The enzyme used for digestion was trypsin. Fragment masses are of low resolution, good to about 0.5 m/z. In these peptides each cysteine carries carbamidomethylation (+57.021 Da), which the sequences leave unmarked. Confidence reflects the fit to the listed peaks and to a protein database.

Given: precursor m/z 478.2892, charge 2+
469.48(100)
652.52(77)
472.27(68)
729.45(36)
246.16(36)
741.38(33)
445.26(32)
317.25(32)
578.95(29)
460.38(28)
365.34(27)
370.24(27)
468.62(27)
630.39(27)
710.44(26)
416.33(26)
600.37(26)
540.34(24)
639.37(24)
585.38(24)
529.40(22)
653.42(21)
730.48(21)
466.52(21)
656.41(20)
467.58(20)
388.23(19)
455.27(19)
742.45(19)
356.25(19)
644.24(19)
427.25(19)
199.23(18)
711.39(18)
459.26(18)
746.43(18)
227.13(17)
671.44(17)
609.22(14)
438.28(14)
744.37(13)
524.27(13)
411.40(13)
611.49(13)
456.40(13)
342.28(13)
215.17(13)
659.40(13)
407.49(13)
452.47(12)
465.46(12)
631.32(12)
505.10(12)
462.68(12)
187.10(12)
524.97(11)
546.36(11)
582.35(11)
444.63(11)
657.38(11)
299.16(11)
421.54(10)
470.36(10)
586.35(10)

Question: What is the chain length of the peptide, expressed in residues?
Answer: A total of 11 residues.

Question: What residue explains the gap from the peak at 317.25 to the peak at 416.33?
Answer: Observed difference: 99.08. Matching residue: valine (V). Residue mass: 99.07.

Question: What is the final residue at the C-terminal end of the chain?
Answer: Arginine (R).

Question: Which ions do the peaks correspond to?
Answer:
469.48  precursor-H2O++
246.16  y2+
317.25  y3+
710.44  b9+
416.33  y4+
600.37  y6+
540.34  b7+
639.37  b8+
529.40  y5+
742.45  y8+
356.25  b5+
427.25  b6+
671.44  y7+
299.16  y3-H2O+

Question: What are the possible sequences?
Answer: AAAAAALVAAR - 99%

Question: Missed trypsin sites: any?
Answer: No missed cleavages.

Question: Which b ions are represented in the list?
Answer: b5, b6, b7, b8 and b9.